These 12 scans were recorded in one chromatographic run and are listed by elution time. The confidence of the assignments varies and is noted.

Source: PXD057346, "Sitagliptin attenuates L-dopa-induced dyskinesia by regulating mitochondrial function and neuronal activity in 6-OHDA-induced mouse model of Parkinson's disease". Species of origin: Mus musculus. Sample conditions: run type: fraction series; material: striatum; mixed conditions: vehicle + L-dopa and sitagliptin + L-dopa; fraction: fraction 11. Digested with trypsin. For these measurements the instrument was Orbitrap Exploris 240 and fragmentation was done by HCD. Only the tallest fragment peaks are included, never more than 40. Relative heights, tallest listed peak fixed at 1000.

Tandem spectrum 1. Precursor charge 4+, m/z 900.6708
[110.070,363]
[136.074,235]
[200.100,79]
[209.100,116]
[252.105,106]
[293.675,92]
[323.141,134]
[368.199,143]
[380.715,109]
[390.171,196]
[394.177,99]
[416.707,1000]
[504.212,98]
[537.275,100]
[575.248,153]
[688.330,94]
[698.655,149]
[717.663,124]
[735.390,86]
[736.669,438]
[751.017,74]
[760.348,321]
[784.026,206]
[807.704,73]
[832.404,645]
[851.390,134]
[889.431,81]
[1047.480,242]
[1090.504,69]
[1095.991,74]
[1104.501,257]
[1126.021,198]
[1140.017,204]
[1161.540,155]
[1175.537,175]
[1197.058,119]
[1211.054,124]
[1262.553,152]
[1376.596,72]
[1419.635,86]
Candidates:
1. [TMT6plex]-RAEMN[Deamidated]GLAAQGRYEGSGDGGAAAQSLYIANHAY (probable)
Fragment matches:
b5++: 416.71
b5: 832.40
b20+++: 736.67
immonium H: 110.07
b21+++: 760.35
b20++: 1104.50
b18++: 1047.48
immonium Y: 136.07
b22+++: 784.03
b21++: 1140.02
y3: 390.17
b22++: 1175.54
y10-H2O: 1161.54
y5: 575.25
b18+++: 698.66
y7: 851.39
int ANH: 323.14
b23++: 1211.05
b19+++: 717.66
int HA: 209.10
int NH: 252.11
b8++: 537.28
int ANHA: 394.18
y4: 504.21
y6: 688.33
b3++: 293.68
b6: 889.43
int AQ: 200.10
b20-NH3++: 1095.99
b23+++: 807.70

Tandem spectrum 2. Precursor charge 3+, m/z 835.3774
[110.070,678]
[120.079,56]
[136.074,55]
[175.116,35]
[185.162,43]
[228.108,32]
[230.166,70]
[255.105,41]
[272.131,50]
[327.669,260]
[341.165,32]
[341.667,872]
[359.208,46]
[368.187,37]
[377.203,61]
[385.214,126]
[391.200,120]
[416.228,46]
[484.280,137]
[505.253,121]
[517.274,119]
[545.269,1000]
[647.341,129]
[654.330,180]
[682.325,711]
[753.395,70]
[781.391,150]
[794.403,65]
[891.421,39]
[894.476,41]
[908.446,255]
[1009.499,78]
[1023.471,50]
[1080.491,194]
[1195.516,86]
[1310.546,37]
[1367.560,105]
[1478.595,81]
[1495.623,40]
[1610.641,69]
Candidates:
1. [TMT6plex]-EGEHVIDQGDDGDNFYVID[Dehydrated]R (probable)
Fragment matches:
b3: 545.27
b4++: 341.67
b4: 682.33
immonium H: 110.07
y7: 908.45
y9: 1080.49
a4: 654.33
b5: 781.39
y4: 484.28
y5: 647.34
y3: 385.21
b7++: 505.25
b5++: 391.20
a3: 517.27
y12: 1367.56
y10: 1195.52
y13-NH3: 1478.60
b7: 1009.50
a5: 753.40
whole tag: 230.17
y14: 1610.64
y6: 794.40
immonium F: 120.08
immonium Y: 136.07
y2: 272.13
y8: 1023.47
b1: 359.21
b2: 416.23
b6: 894.48
y2-NH3: 255.11
y13: 1495.62
y7-NH3: 891.42
y11: 1310.55
y3-NH3: 368.19
y1: 175.12

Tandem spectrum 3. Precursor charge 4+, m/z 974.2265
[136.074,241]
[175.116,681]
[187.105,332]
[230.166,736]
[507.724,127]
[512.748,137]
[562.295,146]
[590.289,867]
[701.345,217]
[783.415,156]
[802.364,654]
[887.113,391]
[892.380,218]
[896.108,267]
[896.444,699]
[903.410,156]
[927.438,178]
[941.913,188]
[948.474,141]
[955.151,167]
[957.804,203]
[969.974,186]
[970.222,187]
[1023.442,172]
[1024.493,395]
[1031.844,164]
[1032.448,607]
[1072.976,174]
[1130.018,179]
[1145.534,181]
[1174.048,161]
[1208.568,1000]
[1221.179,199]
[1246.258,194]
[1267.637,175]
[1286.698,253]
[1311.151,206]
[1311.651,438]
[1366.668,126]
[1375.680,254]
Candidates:
1. [TMT6plex]-GSSEPDTEIQSGGGTEVYVLAK[TMT6plex]PSPPEVSGPADR, carrying a sodium ion in place of a proton (+21.982 Da) at an undetermined site (possible)
Fragment matches:
y12: 1208.57
b4: 590.29
whole tag: 230.17
y1: 175.12
b6: 802.36
b8: 1032.45
y24++ iso1: 1311.65
y10: 1024.49
int VS: 187.11
immonium Y: 136.07
y7: 701.35
y24++: 1311.15
precursor-NH3++++ iso1: 970.22
precursor-NH3++++: 969.97
b9: 1145.53
y9: 927.44
y23++: 1267.64
y13++: 783.42
b7: 903.41
a4: 562.30
y10++: 512.75
y25-NH3++: 1366.67

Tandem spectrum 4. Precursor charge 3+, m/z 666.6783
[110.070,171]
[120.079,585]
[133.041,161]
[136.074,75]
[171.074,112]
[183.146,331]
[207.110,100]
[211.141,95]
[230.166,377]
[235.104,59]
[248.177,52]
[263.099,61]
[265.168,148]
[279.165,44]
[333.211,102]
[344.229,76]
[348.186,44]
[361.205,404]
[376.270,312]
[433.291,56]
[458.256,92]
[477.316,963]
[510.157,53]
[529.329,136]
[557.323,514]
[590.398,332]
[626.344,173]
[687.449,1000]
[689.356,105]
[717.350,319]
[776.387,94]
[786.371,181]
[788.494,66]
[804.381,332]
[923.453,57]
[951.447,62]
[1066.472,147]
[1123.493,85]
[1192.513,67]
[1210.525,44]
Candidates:
1. [TMT6plex]-MPVC[Carbamidomethyl]SFN[Deamidated]GSTPITK[TMT6plex] (confident)
Fragment matches:
y4: 687.45
y2: 477.32
immonium F: 120.08
b3: 557.32
b1: 361.21
whole tag: 230.17
y3: 590.40
b5: 804.38
int PI-CO: 183.15
b4: 717.35
y1: 376.27
b5-H2O: 786.37
immonium C(cam): 133.04
b7: 1066.47
a3: 529.33
a4: 689.36
a1: 333.21
int SF-CO: 207.11
int PI: 211.14
a5: 776.39
b2: 458.26
b8: 1123.49
y4++: 344.23
b9-H2O: 1192.51
y5: 788.49
b6: 951.45
int FN[Deamidated]: 263.10
int SF: 235.10
a6: 923.45
int C[Carbamidomethyl]SFN[Deamidated]: 510.16
b9: 1210.53

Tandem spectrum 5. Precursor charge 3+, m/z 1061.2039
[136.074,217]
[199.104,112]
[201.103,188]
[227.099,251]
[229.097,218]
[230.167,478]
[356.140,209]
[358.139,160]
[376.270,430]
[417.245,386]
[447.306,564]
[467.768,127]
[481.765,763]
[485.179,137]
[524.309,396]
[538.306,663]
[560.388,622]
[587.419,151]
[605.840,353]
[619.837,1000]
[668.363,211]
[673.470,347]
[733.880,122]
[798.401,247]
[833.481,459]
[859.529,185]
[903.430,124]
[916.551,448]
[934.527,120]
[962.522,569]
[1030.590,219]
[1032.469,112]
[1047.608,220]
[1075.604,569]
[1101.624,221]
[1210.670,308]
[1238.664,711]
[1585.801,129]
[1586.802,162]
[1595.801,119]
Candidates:
1. [TMT6plex]-K[TMT6plex]MDELYPMEPEEEANGGEILAK[TMT6plex] as its M+1 isotope (confident)
Fragment matches:
b6++: 619.84
b4++: 481.77
b6: 1238.66
b5++: 538.31
y3: 560.39
b4: 962.52
b5: 1075.60
y2: 447.31
whole tag: 230.17
b3: 833.48
y7: 916.55
y1: 376.27
b3++: 417.25
y4: 673.47
a6: 1210.67
int EP: 227.10
b9++: 798.40
y9: 1101.62
a5: 1047.61
y8: 1030.59
int PM: 229.10
immonium Y: 136.07
b7++: 668.36
int EPE: 356.14
int PM-CO: 201.10
y6: 859.53
y13 iso1: 1586.80
int PME: 358.14
b1: 587.42
int EPEE: 485.18
y13: 1585.80
b8++: 733.88
a4: 934.53
b9: 1595.80
int EP-CO: 199.10

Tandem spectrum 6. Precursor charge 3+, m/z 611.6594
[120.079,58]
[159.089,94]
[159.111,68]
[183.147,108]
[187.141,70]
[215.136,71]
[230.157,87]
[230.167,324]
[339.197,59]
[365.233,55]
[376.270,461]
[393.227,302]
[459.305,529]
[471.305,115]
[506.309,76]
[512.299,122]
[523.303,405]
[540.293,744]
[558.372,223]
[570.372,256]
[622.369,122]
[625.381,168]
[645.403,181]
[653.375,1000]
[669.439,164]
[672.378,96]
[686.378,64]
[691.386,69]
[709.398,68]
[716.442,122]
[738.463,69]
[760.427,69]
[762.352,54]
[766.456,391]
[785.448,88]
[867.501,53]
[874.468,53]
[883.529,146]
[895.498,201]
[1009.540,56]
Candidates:
1. [TMT6plex]-YFLLENN[Deamidated]SVM[Oxidation]K[TMT6plex] (likely)
2. [TMT6plex]-YFLLENNSVM[Oxidation]K[TMT6plex] as its M+1 isotope (unlikely)
3. [TMT6plex]-YFLLEN[Deamidated]NSVM[Oxidation]K[TMT6plex] (unlikely)
Either deamidation, or the instrument picked a heavier isotope.
Fragment matches for the leading candidate:
b3: 653.38
b2: 540.29
y2-CH4SO: 459.31
y1: 376.27
y2: 523.30
b4: 766.46
whole tag: 230.17
b1: 393.23
y3-CH4SO: 558.37
b5: 895.50
y4-CH4SO: 645.40
a3: 625.38
y3: 622.37
a2: 512.30
a4: 738.46
y4-H2O: 691.39
y5-CH4SO: 760.43
y4: 709.40
immonium F: 120.08
b6: 1009.54
a1: 365.23
a5: 867.50
y6-CH4SO: 874.47

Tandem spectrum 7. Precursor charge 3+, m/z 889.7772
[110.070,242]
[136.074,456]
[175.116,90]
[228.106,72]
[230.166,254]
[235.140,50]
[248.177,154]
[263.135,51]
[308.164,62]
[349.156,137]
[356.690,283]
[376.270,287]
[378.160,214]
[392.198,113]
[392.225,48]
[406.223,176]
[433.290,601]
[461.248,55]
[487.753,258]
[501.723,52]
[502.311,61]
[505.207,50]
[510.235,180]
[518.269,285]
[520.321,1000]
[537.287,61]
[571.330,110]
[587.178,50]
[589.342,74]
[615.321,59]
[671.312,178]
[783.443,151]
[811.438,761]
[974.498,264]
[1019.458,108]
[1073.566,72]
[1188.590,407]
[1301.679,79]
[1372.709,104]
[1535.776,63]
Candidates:
1. [TMT6plex]-GSSGPPVYVDLAYIPNHC[Trioxidation]SGK[TMT6plex] (probable)
Fragment matches:
y3: 520.32
b7: 811.44
y2: 433.29
immonium Y: 136.07
b10: 1188.59
y1: 376.27
b4: 518.27
b8: 974.50
whole tag: 230.17
immonium H: 110.07
int YVD: 378.16
y7++: 510.24
y4: 671.31
a7: 783.44
int PNH: 349.16
y7: 1019.46
b12: 1372.71
b11: 1301.68
b9: 1073.57
b13: 1535.78
y3-H2O: 502.31
b5: 615.32
b3: 461.25
y7-NH3++: 501.72
int VY: 263.14
int PNHC[Trioxidation]S: 587.18
int VY-CO: 235.14

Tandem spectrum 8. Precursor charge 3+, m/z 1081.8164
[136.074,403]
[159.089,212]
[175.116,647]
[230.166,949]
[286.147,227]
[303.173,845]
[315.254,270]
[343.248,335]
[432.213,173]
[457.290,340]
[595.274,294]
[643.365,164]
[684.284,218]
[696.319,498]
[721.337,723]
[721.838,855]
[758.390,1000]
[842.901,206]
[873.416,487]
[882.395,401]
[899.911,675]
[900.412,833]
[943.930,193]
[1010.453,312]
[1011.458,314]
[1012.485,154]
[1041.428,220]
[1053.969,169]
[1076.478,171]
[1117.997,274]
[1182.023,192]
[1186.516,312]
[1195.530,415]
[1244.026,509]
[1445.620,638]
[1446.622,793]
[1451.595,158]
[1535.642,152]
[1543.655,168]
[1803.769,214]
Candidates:
1. [TMT6plex]-LNWDDRTVN[Ammonia-loss]DLEDSYGQQWTYEQR (likely)
Fragment matches:
b4: 758.39
whole tag: 230.17
b10++ iso1: 721.84
y2: 303.17
b13++ iso1: 900.41
y11 iso1: 1446.62
b10++: 721.34
b13++: 899.91
y1: 175.12
y11: 1445.62
y5: 696.32
b5: 873.42
y9: 1195.53
immonium Y: 136.07
y6: 882.40
b2: 457.29
b1: 343.25
y7 iso1: 1011.46
y7: 1010.45
y4: 595.27
a1: 315.25
y2-NH3: 286.15
immonium W: 159.09
y3: 432.21
b3: 643.37
b6-NH3: 1012.49

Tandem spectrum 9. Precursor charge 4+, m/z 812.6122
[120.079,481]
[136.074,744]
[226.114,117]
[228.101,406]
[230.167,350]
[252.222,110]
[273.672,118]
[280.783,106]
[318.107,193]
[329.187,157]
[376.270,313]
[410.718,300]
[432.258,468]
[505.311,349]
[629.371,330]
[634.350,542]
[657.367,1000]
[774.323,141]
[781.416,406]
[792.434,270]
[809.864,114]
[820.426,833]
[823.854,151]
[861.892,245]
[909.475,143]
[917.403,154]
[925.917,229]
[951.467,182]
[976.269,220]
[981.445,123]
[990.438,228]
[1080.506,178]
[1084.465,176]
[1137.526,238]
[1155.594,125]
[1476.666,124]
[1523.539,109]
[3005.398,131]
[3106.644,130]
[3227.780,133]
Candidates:
1. [TMT6plex]-TTPQYMEGMEQVFEQC[Carbamidomethyl]QQFEEK[TMT6plex] plus a sodium ion in place of a proton (+21.982 Da), site not determined (probable)
Fragment matches:
b4: 657.37
b5: 820.43
immonium Y: 136.07
y3: 634.35
immonium F: 120.08
b2: 432.26
y4: 781.42
whole tag: 230.17
y2: 505.31
a4: 629.37
y1: 376.27
a5: 792.43
y11++: 861.89
b8: 1137.53
y12++: 925.92
y13++: 990.44
int MEG: 318.11
b6: 951.47
b7: 1080.51
y15++: 1084.47
y12-NH3++: 917.40
y5: 909.48
int PQ: 226.11

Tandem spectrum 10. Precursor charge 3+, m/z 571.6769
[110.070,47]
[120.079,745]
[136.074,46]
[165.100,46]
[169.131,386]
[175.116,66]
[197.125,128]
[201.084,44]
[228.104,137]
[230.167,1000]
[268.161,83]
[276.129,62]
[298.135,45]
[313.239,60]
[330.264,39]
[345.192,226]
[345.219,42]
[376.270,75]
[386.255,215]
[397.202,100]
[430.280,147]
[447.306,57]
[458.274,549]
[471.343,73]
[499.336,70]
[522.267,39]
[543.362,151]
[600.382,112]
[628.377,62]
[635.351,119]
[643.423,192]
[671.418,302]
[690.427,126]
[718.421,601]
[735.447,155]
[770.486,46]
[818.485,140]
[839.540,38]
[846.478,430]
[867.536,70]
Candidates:
1. [TMT6plex]-DLLFQPVAE[Dehydrated]LK[TMT6plex] (likely)
Fragment matches:
whole tag: 230.17
immonium F: 120.08
b4: 718.42
b2: 458.27
b5: 846.48
int PV-CO: 169.13
y4: 671.42
b1: 345.19
a3: 543.36
a2: 430.28
a5: 818.49
int PV: 197.13
a4: 690.43
y3: 600.38
int PVA: 268.16
y1: 376.27
y2-H2O: 471.34
y6: 867.54
int FQ: 276.13
y9++: 628.38
y5: 770.49

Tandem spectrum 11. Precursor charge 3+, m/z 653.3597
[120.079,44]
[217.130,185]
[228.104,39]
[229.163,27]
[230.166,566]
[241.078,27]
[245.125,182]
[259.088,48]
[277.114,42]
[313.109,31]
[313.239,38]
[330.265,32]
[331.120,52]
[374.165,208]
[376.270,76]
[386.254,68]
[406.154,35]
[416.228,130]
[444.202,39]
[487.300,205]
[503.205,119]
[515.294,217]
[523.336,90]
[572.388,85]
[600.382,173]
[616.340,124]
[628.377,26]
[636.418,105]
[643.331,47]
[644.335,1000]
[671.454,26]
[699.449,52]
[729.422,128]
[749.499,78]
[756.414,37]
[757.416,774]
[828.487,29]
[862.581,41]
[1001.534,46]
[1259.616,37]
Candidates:
1. [TMT6plex]-ADVEIPFEEVLE[Dehydrated]K[TMT6plex] (probable)
Fragment matches:
b4: 644.34
b5: 757.42
whole tag: 230.17
b3: 515.29
int PFE: 374.17
y2: 487.30
int PF-CO: 217.13
int PF: 245.13
y3: 600.38
b2: 416.23
a5: 729.42
a4: 616.34
int PFEE: 503.21
y1: 376.27
y4: 699.45
int EE: 259.09
b7: 1001.53
immonium F: 120.08
int FE: 277.11
b9: 1259.62
int FEE: 406.15
y5: 828.49
int EE-H2O: 241.08

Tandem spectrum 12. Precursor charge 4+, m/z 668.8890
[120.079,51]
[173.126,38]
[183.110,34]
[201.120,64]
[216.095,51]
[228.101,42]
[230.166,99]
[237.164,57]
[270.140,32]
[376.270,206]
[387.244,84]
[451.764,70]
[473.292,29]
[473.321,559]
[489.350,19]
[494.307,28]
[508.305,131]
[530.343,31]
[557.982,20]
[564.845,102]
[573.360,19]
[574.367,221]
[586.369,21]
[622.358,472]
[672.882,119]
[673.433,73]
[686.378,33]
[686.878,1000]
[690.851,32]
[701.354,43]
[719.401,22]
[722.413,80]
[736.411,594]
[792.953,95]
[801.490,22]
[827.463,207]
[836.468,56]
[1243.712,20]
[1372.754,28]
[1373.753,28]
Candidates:
1. [TMT6plex]-AK[TMT6plex]N[Deamidated]EILDEVISLSQVTPK[TMT6plex] (confident)
Fragment matches:
b8++: 686.88
b9++: 736.41
y2: 473.32
b7++: 622.36
y3: 574.37
b11-H2O++: 827.46
y1: 376.27
b5++: 508.31
b6++: 564.85
whole tag: 230.17
b10++: 792.95
b3++: 387.24
y4: 673.43
b4++: 451.76
int IS: 201.12
y2++: 237.16
b11++: 836.47
int SQ: 216.10
int IS-CO: 173.13
int IS-H2O: 183.11
b8 iso1: 1373.75
b8: 1372.75
y5: 801.49
b7: 1243.71